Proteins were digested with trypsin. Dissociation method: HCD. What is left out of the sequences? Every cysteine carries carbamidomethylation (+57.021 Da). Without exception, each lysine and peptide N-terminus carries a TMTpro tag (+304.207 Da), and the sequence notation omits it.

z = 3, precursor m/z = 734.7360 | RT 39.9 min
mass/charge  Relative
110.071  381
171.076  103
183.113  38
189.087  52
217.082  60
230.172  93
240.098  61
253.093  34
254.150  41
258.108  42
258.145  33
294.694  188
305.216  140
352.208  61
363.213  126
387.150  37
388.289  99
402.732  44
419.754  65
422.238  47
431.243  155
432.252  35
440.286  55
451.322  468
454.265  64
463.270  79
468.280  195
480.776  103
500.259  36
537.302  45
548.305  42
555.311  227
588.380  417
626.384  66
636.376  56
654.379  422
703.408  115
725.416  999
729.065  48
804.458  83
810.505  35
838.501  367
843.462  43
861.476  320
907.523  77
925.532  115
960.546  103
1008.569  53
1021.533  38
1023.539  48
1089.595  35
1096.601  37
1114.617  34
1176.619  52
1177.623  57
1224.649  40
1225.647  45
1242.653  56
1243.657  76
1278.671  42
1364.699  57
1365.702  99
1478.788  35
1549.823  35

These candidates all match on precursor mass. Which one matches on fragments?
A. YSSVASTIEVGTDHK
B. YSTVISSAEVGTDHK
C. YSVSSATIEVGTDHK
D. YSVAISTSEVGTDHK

YSVAISTSEVGTDHK, listed as D. Matched b and y ions: 15 for A, 15 for B, 16 for C and 21 for D.

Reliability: 99%
Assigned peaks: b(4)+ = 725.42, y(1)+ = 451.32, b(3)+ = 654.38, y(2)+ = 588.38, H immonium = 110.07, b(5)+ = 838.50, y(5)+ = 861.48, b(2)+ = 555.31, b(1)+ = 468.28, y(2)++ = 294.69, y(5)++ = 431.24, cleaved tag = 305.22, b(6)+ = 925.53, y(3)+ = 703.41, y(6)++ = 480.78, y(6)+ = 960.55, internal ST-H2O = 171.08, y(4)+ = 804.46, b(6)-H2O+ = 907.52, b(9)+ 13C = 1243.66, a(3)+ = 626.38, y(3)++ = 352.21, internal SE = 217.08, y(10)+ = 1364.70, y(8)+ 13C = 1177.62, b(3)-H2O+ = 636.38, b(9)+ = 1242.65, a(1)+ = 440.29, b(7)-H2O+ = 1008.57, y(8)+ = 1176.62, internal ST = 189.09, prec-NH3+++ = 729.07, y(5)-H2O++ = 422.24, b(9)-H2O+ 13C = 1225.65, b(2)-H2O+ = 537.30, y(4)++ = 402.73, y(5)-H2O+ = 843.46, b(9)-H2O+ = 1224.65, a(5)+ = 810.51, y(7)+ = 1089.60, internal DH = 253.09, internal SVA = 258.15